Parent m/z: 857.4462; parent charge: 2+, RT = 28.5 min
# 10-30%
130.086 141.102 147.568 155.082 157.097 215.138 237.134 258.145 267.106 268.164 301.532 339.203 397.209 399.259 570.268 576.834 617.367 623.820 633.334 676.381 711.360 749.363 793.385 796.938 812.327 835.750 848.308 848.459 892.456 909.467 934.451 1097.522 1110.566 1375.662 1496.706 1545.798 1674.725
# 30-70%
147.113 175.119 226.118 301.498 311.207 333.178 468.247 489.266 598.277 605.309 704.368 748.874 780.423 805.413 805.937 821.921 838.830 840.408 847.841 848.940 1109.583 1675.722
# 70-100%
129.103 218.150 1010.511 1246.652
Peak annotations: 147.113 is y1 +K, 218.150 is y2 +A, 333.178 is y3 +D, 489.266 is y5 +GV, 617.367 is y6 +K, 780.423 is y7 +Y, 909.467 is y8 +E, 1010.511 is y9 +T, 1109.583 is y10 +V, 1246.652 is y11 +H, 623.820 is y11++, 1375.662 is y12 +E, 1545.798 is y14 +GI, 821.921 is y15++ +P, 226.118 is b3 +APG, 339.203 is b4 +I, 468.247 is b5 +E, 605.309 is b6 +H, 704.368 is b7 +V, 805.413 is b8 +T, 934.451 is b9 +E, 1097.522 is b10 +Y, 748.874 is b14++, 129.103 is y1-H2O, 130.086 is y1-NH3, 892.456 is y8-NH3, 141.102 is a2, 311.207 is a4, 676.381 is a7, 848.940 is prec-NH3++, 155.082 is int. PG, 157.097 is int. GV, 237.134 is int. HV, 267.106 is int. EH, 268.164 is int. PGI, 397.209 is int. PGIE, 633.334 is int. PGIEHV
Interpretation: APGIEHVTEYKGVDAK (very strong, 99%)
Modifications: none | Elemental formula: C76H120N20O25 | Theoretical neutral mass: 1712.8733 Da | Precursor mass error: +2.6 ppm | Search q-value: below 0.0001 | Species: Streptomyces peucetius | Residues whose order the peaks leave open: G12-V13

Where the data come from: This one is from Streptomyces peucetius subsp. caesius. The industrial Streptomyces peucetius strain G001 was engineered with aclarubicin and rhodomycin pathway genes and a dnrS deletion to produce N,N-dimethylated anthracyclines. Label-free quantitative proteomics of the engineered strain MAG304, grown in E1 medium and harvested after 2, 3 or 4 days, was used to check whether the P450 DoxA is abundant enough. The protease used was trypsin. The spectra come from Q Exactive HF, and fragmentation was by HCD.